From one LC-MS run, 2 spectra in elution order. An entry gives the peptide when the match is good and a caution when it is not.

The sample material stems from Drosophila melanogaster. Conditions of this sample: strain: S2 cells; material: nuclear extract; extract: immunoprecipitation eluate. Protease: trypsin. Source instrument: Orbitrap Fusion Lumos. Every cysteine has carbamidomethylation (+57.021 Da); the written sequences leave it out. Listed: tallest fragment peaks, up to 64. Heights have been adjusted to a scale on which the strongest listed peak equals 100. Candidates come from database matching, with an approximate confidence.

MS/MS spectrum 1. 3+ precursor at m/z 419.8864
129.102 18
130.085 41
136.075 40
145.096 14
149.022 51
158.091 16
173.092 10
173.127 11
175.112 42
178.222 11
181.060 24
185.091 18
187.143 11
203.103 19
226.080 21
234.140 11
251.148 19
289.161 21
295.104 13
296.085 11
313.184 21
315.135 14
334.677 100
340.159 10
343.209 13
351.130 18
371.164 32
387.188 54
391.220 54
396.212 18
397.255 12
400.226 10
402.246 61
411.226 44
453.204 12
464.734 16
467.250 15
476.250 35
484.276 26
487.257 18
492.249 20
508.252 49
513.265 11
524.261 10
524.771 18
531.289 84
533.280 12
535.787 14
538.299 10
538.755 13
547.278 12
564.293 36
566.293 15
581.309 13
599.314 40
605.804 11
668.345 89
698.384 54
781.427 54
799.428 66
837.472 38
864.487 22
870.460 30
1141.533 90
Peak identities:
ion	m/z
y2 +SK	234.140
y5 +DHL	599.314
y6 +V	698.384
y7 +T	799.428
y8 +A	870.460
b2 +TT	203.103
y1-H2O	129.102
y1-NH3	130.085
y5-H2O	581.309
y7-H2O	781.427
y7-H2O++	391.220
b2-H2O	185.091
internal ATVD	387.188
Suggested sequence: TTANATVDHLSK
Probability correct: 95%
Next best: none
Modifications: none | Chemical formula: C52H88N16O20 | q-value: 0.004 | Taxon: Drosophila melanogaster

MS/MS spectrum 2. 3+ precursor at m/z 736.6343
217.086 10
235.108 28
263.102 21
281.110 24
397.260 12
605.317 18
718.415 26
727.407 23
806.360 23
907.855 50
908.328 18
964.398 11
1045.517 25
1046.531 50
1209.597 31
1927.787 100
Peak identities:
ion	m/z
y2 +FD	281.110
b16++	907.855
b17 +L	1927.787
b17++	964.398
y2-H2O	263.102
Suggested sequence: KKEEESDQSDDDM(ox)GFGLFD
Probability correct: 60%
Next best: something unlisted (40%)